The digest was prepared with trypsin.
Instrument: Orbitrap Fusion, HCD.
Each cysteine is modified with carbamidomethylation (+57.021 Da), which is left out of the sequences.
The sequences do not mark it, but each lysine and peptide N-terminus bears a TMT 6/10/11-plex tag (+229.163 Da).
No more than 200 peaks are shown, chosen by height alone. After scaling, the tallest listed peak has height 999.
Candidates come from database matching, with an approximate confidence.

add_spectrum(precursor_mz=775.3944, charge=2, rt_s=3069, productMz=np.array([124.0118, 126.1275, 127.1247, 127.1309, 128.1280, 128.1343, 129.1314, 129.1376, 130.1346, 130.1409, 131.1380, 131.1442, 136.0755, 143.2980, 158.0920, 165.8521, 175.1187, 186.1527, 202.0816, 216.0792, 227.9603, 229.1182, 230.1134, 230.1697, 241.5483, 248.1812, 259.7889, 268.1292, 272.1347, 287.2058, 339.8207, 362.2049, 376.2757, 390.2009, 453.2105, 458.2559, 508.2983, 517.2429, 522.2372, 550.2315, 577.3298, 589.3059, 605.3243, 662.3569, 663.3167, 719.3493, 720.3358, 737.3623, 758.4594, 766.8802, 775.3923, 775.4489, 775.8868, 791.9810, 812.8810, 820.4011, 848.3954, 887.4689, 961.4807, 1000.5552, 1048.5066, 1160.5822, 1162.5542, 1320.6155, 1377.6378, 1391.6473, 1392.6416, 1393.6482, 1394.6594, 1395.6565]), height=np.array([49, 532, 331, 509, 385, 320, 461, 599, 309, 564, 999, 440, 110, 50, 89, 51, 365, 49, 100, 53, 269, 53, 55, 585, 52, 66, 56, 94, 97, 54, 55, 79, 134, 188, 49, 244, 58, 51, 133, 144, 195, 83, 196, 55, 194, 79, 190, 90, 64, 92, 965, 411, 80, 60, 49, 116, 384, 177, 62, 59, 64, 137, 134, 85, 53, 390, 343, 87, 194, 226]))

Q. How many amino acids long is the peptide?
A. The peptide has 11 residues.

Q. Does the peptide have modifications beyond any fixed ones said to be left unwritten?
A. No, nothing to report.

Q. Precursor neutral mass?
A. First m/z − 1.00728, then × 2: 1548.774 Da.

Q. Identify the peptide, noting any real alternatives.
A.
1. CCLGQLSNVNR, probability 99%

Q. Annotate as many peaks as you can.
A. 126.1275 (tag reporter) | 127.1247 (tag reporter) | 127.1309 (tag reporter) | 128.1280 (tag reporter) | 128.1343 (tag reporter) | 129.1314 (tag reporter) | 129.1376 (tag reporter) | 130.1346 (tag reporter) | 130.1409 (tag reporter) | 131.1380 (tag reporter) | 131.1442 (tag reporter) | 158.0920 (y1-NH3) | 175.1187 (y1) | 230.1697 (whole tag) | 272.1347 (y2-NH3) | 362.2049 (a1) | 390.2009 (b1) | 522.2372 (a2) | 550.2315 (b2) | 589.3059 (y5) | 663.3167 (b3) | 720.3358 (b4) | 766.8802 (p-NH3++) | 775.3923 (p++) | 820.4011 (a5) | 848.3954 (b5) | 887.4689 (y8) | 961.4807 (b6) | 1000.5552 (y9) | 1048.5066 (b7) | 1160.5822 (y10) | 1162.5542 (b8)

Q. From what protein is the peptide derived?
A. Protein mothers against dpp (Mad, P42003), residues 299 to 309.